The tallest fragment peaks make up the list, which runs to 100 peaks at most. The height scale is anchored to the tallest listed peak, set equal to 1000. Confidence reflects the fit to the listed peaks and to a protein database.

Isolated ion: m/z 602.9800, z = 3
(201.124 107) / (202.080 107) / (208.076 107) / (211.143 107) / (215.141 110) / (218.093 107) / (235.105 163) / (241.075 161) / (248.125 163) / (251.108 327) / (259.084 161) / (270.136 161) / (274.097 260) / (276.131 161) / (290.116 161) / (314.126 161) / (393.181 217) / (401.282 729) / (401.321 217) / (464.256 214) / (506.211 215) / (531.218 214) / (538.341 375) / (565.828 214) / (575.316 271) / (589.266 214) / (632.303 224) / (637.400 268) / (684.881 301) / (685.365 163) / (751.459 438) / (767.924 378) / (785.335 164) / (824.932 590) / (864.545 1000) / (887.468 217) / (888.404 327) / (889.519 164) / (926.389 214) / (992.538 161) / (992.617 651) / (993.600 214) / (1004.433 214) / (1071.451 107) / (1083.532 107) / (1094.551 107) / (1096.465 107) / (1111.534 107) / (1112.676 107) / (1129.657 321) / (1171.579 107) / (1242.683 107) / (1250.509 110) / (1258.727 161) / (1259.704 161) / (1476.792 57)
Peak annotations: 401.282 (y3 +LLR) | 538.341 (y4 +H) | 751.459 (y6 +NV) | 864.545 (y7 +L) | 992.617 (y8 +Q) | 1129.657 (y9 +H) | 824.932 (y13^2) | 684.881 (y11-18^2) | 685.365 (y11-17^2) | 531.218 (b5-18)
Sequences that fit:
  SADFQEHQLNVHLLR - 99%
Modifications: none | Precursor mass error: +0.5 ppm | Matched intensity: 37% | Bond coverage: 7 of 14 | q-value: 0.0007 | Precursor neutral mass: 1805.918 Da | Order not fixed by the main ion series: S1-A2, D3-E6, N10-V11, L13-R15

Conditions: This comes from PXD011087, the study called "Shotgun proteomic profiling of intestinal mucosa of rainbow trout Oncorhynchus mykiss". The analysed material came from Oncorhynchus mykiss. Posterior intestinal mucosa scraped, pooled from 3 fish, lysed in urea/thiourea/CHAPS buffer, FASP digestion with trypsin/Lys-C, iRT peptides spiked; microflow C18 LC on TripleTOF 5600+, information-dependent acquisition (Top-40) for library, SWATH for quantification. Conditions of this sample: material: posterior intestinal mucosa; treatment: Yersinia ruckeri biotype 2 (A7959-11) bath exposure; time: 3 days post exposure; extract: FASP tryptic digest. Peptides were produced with trypsin as the protease. The mass spectrometer used for acquisition was TripleTOF 5600.